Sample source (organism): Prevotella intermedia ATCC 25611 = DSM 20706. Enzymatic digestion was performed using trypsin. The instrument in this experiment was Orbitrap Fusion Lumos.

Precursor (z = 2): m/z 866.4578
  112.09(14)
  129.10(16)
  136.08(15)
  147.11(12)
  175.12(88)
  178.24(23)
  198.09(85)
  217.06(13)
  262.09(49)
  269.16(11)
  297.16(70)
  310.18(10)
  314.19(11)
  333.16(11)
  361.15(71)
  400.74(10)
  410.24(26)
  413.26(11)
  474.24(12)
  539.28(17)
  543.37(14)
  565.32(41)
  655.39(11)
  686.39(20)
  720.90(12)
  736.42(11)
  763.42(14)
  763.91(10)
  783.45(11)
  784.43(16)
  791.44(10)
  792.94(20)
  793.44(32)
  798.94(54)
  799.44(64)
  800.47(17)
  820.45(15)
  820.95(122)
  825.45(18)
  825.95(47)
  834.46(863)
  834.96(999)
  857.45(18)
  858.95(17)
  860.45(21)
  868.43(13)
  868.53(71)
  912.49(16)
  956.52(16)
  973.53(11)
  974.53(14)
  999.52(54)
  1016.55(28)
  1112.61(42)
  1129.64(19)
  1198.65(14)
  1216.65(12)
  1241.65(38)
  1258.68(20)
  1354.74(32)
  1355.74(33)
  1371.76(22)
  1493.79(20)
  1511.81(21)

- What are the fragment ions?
  - 175.12: y1
- 543.37: y4
- 1016.55: y8
- 1129.64: y9
- 565.32: y9++
- 1258.68: y10
- 1371.76: y11
- 686.39: y11++
- 792.94: y13++
- 262.09: b2
- 361.15: b3
- 474.24: b4
- 314.19: y2-NH3
- 413.26: y3-NH3
- 655.39: y5-NH3
- 783.45: y6-NH3
- 912.49: y7-NH3
- 999.52: y8-NH3
- 1112.61: y9-NH3
- 1241.65: y10-NH3
- 1354.74: y11-NH3
- 784.43: y13-NH3++
- 198.09: b2-CH4SO
- 297.16: b3-CH4SO
- 410.24: b4-CH4SO
- 539.28: b5-CH4SO
- 1493.79: b13-CH4SO
- 333.16: a3
- 834.46: p-CH4SO++
- 857.45: p-H2O++
- 112.09: immonium R-NH3
- 793.44: y13++ 13C
- 834.96: p-CH4SO++ 13C
- 1355.74: y11-NH3 13C

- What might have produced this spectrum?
  M[Oxidation]NVLELSEQEIVRR
Reliability: 0.99

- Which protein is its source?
  Lysine--tRNA ligase (lysS, A0A2D3L5L2), residues 1 to 14.

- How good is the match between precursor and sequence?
  +1.5 ppm, based on a calculated m/z of 866.4565.

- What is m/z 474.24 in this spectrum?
  m/z 474.24 is due to b4, that is, the first 4 residues (MNVL), charge 1+.

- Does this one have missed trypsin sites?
  Count: 1. Location: after R13.